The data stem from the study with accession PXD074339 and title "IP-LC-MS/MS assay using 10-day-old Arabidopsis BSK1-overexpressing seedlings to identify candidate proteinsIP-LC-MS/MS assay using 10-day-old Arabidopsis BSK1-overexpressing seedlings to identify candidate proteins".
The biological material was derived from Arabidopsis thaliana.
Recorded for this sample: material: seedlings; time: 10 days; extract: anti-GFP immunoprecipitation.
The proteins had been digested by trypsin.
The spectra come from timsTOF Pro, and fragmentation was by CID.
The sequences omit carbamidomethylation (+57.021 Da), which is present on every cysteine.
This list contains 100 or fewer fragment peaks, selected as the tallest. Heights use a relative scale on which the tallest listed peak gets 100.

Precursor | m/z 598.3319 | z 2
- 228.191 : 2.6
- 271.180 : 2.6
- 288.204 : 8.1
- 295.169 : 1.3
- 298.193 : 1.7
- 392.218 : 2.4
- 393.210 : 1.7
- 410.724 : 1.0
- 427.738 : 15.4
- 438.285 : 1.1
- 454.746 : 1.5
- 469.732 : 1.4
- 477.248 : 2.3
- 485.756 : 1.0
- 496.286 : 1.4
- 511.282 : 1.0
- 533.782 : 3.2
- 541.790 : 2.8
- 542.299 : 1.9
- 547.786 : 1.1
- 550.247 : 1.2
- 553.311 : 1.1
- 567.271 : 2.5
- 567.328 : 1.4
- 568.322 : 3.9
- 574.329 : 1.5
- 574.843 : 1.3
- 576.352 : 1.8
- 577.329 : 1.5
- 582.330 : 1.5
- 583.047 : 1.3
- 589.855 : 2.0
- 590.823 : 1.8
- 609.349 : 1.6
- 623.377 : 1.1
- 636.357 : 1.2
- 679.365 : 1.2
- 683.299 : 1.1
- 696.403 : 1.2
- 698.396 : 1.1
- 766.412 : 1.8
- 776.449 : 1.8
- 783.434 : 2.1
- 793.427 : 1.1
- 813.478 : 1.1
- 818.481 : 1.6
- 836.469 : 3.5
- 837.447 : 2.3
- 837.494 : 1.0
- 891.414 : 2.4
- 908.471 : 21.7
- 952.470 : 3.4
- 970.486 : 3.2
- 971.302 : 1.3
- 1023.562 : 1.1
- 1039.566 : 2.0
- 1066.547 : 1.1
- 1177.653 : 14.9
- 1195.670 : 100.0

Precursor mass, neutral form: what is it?
1194.649 Da. Working: subtract the proton mass 1.00728 from the m/z, then multiply by 2.

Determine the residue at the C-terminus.
Arginine, i.e. R.

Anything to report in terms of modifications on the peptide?
Nope.

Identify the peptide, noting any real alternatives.
LLDASHRDLR
How sure: 99%

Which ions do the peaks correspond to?
y2-NH3 = 271.180 | y2 = 288.204 | y6++ = 392.218 | y7++ = 427.738 | b8++ = 454.746 | b9++ = 511.282 | y9++ = 541.790 | y4-NH3 = 542.299 | y5-NH3 = 679.365 | y5 = 696.403 | y6-NH3 = 766.412 | y6 = 783.434 | b7 = 793.427 | y7-H2O = 836.469 | y7-NH3 = 837.447 | b8 = 908.471 | y8-NH3 = 952.470 | p = 1195.670

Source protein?
Glyceraldehyde-3-phosphate dehydrogenase GAPA1, chloroplastic (GAPA1, P25856), residues 248 to 257 (other genes whose proteins hold it: 7).

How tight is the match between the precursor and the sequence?
theoretical_mz=598.3307; error=+1.9 ppm.

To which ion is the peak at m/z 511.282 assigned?
The annotation at m/z 511.282 is b9++, which stands for the first 9 residues (LLDASHRDL), charge 2+.